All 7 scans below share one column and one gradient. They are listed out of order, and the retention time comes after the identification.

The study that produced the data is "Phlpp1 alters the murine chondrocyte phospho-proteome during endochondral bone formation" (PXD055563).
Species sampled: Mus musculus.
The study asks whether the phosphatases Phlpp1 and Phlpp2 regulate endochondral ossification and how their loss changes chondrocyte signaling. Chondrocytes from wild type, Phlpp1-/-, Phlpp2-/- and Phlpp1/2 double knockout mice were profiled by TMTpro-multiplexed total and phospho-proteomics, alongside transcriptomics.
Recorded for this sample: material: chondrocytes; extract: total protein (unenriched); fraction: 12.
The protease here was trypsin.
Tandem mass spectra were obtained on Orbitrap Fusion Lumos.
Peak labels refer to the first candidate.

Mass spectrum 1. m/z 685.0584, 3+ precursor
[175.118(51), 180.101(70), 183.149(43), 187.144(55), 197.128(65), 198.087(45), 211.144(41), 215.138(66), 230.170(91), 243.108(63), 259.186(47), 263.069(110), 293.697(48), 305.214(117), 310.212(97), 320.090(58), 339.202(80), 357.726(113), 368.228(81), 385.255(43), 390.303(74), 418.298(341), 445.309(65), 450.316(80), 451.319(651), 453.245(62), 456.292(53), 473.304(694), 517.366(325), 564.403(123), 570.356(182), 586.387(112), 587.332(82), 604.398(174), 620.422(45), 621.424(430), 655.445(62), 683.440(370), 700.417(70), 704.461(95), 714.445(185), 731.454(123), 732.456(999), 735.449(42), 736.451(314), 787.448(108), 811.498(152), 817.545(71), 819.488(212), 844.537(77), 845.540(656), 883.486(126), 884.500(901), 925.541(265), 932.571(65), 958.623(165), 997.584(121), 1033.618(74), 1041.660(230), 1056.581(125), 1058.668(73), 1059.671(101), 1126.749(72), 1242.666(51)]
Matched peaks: y1 = 175.118, y3 = 385.255, y4 = 456.292, y5 = 587.332, y6 = 700.417, y7 = 787.448, y8 = 884.500, y9 = 997.584, y11 = 1242.666, b2 = 473.304, b3 = 570.356, b4 = 683.440, b5 = 811.498, b6 = 925.541, b7 = 1056.581, y3-NH3 = 368.228, a2 = 445.309, a4 = 655.445, internal-PLQ = 339.202, internal-PLQN = 453.245, intact tag = 305.214
Sequence: [+304.2071]-PAPLQNMLPSLMAPLR, firm, 99%
Elution time: 122.0 minutes

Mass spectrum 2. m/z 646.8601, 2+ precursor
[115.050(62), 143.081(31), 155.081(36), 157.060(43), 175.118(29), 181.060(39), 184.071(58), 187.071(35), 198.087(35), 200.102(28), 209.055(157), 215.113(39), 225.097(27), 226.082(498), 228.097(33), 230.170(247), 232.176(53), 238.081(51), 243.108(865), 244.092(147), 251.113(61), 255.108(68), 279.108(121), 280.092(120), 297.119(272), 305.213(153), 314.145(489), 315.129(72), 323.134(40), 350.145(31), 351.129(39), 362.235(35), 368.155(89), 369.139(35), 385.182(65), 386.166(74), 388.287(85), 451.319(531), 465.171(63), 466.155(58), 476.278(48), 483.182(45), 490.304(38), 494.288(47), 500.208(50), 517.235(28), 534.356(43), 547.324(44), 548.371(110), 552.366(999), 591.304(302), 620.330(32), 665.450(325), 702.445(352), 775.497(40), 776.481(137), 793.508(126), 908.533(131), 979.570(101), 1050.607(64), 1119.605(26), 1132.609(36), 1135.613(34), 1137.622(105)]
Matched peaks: y1 = 451.319, y2 = 552.366, y3 = 665.450, y4 = 793.508, y5 = 908.533, y6 = 979.570, y7 = 1050.607, b2 = 243.108, b3 = 314.145, b4 = 385.182, b5 = 500.208, y2-H2O = 534.356, y4-H2O = 775.497, y4-NH3 = 776.481, b2-H2O = 225.097, b2-NH3 = 226.082, b3-NH3 = 297.119, b4-NH3 = 368.155, b5-NH3 = 483.182, a2 = 215.113, internal-AA = 143.081, internal-AD = 187.071, internal-QA = 200.102, internal-DQ = 244.092, internal-ADQ = 315.129, internal-QAAD = 386.166, intact tag = 305.213
Sequence: NQAADQITK[+304.2071], firm, 99%
Elution time: 37.6 minutes

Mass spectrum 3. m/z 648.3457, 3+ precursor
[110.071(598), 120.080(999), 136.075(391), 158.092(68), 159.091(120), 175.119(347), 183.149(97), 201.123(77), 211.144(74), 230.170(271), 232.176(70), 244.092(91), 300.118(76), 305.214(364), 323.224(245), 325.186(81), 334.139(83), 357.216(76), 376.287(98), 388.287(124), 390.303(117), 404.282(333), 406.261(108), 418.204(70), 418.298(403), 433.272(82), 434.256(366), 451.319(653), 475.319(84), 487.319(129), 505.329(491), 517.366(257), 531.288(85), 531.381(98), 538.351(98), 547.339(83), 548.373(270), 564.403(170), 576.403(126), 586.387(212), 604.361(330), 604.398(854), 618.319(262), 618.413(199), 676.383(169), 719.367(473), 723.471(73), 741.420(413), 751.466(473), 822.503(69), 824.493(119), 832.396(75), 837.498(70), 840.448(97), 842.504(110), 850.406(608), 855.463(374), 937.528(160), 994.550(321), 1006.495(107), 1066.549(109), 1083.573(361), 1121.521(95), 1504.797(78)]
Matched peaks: y1 = 175.119, y3 = 418.204, y4 = 531.288, y5 = 618.319, y6 = 719.367, y7 = 850.406, y9 = 1006.495, y10 = 1121.521, b1 = 418.298, b2 = 505.329, b3 = 604.398, b4 = 751.466, b5 = 822.503, b6 = 937.528, b7 = 994.550, y1-NH3 = 158.092, y7-H2O = 832.396, b2-H2O = 487.319, b3-H2O = 586.387, a1 = 390.303, a3 = 576.403, a4 = 723.471, internal-SI = 201.123, internal-QD = 244.092, internal-FAN[+0.9840] = 334.139, immonium F = 120.080, intact tag = 305.214
Sequence: [+304.2071]-LSVFAN[+0.9840]GVMTSIQDR, firm, 99%
Elution time: 112.7 minutes

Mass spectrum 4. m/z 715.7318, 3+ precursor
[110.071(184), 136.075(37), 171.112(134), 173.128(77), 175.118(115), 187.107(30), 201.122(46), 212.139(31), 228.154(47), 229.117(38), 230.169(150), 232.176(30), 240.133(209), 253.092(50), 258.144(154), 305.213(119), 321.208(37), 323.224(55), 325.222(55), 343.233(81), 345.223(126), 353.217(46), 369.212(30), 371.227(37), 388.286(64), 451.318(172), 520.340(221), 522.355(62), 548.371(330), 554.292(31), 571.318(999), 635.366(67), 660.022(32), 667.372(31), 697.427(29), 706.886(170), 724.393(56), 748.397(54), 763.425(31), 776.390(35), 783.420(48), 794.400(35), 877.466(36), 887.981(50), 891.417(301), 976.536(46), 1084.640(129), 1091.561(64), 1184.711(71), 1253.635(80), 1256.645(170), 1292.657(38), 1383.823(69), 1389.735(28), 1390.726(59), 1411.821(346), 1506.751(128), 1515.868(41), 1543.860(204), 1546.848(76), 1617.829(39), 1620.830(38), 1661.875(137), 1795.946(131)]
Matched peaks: y1 = 175.118, y3 = 345.223, y5 = 571.318, y9²⁺ = 667.372, y10²⁺ = 724.393, y11 = 1546.848, y12 = 1661.875, y13²⁺ = 887.981, b2 = 171.112, b3 = 258.144, b4 = 371.227, y5-NH3 = 554.292, b3-H2O = 240.133, b4-H2O = 353.217, a4 = 343.233, internal-SK[+304.2071]D = 635.366, internal-QSK[+304.2071]D = 763.425, intact tag = 305.213
Sequence: IGSLIDVNQSK[+304.2071]DPEGLR, firm, 99%
Elution time: 72.4 minutes

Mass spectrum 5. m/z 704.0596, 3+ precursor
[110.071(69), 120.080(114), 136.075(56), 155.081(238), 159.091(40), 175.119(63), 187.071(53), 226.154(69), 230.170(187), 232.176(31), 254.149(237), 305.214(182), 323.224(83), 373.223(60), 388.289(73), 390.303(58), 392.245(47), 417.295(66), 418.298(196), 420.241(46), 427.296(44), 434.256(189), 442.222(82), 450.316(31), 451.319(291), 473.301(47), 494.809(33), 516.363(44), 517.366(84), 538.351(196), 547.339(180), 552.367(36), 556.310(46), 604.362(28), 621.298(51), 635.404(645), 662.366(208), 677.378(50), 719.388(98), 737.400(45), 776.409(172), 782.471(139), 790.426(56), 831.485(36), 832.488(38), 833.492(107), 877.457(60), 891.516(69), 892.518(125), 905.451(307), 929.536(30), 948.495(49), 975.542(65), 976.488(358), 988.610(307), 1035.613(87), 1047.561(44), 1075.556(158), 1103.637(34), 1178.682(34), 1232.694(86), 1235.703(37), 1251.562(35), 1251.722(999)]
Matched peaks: y1 = 451.319, y2 = 538.351, y3 = 635.404, y4 = 782.471, y7 = 1035.613, b1 = 434.256, b2 = 547.339, b3 = 662.366, b4 = 719.388, b5 = 776.409, b6 = 905.451, b7 = 976.488, b8 = 1075.556, a6 = 877.457, a7 = 948.495, a8 = 1047.561, internal-PG = 155.081, internal-GE = 187.071, internal-VPG = 254.149, immonium F = 120.080, intact tag = 305.214
Sequence: [+304.2071]-ELN[+0.9840]GGEAVPGVFPSK[+304.2071], firm, 99%
Elution time: 90.5 minutes

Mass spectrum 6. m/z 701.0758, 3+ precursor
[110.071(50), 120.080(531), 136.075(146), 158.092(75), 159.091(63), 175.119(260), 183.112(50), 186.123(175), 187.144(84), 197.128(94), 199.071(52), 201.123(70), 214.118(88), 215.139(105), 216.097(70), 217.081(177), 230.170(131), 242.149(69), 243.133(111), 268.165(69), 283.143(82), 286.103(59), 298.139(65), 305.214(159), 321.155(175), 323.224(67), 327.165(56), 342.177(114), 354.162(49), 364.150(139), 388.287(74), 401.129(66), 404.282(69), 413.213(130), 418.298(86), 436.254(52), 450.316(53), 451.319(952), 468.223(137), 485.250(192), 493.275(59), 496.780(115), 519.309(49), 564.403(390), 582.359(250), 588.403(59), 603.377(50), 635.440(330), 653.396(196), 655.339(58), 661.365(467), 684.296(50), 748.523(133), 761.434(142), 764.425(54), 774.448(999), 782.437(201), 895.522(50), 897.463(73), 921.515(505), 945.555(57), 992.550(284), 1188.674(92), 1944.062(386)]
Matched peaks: y1 = 451.319, y2 = 582.359, y3 = 653.396, y4 = 782.437, y5 = 895.522, b1 = 436.254, b2 = 493.275, b4 = 661.365, b5 = 774.448, b6 = 921.515, b7 = 992.550, y4-H2O = 764.425, b9-H2O = 1188.674, internal-IT-CO = 187.144, internal-IT-H2O = 197.128, internal-IT = 215.139, internal-IE = 243.133, immonium F = 120.080, intact tag = 305.214
Sequence: [+304.2071]-MGPALFAITIEAMK[+304.2071], firm, 99%
Elution time: 129.6 minutes

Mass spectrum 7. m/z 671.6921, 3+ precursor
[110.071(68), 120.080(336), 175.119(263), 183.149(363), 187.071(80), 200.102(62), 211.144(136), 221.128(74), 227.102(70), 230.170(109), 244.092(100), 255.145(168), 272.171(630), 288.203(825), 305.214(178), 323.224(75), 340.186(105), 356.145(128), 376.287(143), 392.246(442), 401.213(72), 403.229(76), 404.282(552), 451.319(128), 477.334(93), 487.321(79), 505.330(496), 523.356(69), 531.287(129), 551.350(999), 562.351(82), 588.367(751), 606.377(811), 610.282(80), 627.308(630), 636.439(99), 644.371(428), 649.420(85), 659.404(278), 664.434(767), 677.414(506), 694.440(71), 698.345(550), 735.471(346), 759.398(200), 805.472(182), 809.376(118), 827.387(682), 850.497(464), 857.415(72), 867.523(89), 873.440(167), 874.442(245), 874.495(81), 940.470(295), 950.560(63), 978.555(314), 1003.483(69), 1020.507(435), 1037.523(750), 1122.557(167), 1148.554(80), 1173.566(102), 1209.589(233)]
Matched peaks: y1 = 175.119, y2 = 288.203, y3 = 403.229, y4 = 531.287, y5 = 644.371, y6 = 759.398, y7 = 873.440, y8 = 1020.507, b1 = 392.246, b2 = 505.330, b3 = 606.377, b4 = 677.414, b5 = 805.472, y8-NH3 = 1003.483, b2-H2O = 487.321, b3-H2O = 588.367, b4-H2O = 659.404, b6-H2O = 874.495, a2 = 477.334, a4 = 649.420, immonium F = 120.080, intact tag = 305.214
Sequence: [+304.2071]-SITAQSTFNDLQDLR, firm, 99%
Elution time: 92.2 minutes